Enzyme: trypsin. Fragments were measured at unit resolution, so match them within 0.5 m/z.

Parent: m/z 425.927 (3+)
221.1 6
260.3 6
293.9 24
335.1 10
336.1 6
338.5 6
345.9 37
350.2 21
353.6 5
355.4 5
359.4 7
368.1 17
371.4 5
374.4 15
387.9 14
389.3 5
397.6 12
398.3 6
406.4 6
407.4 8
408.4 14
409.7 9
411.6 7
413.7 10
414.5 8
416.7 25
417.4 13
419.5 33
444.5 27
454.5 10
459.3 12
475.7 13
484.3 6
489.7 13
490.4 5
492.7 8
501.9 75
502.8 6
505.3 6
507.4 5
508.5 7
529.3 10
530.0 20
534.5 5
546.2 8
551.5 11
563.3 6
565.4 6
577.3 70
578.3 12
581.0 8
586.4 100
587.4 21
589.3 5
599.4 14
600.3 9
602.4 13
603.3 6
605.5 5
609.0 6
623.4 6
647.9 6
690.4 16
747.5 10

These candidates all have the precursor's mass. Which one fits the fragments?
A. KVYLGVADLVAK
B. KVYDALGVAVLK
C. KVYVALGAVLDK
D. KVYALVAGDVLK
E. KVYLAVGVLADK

B fits best. Looking at matched b and y ions, we get 2 for A, 14 for B, 4 for C, 7 for D and 3 for E.

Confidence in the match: 99%
Fragment matches: y2 at 260.3, y6++ at 293.9, b6++ at 345.9, y7++ at 350.2, y3 at 359.4, b7++ at 374.4, b9++ at 459.3, y5 at 529.3, b5 at 577.3, b5 isotope at 578.3, y6 at 586.4, y6 isotope at 587.4, b6 at 690.4, b7 at 747.5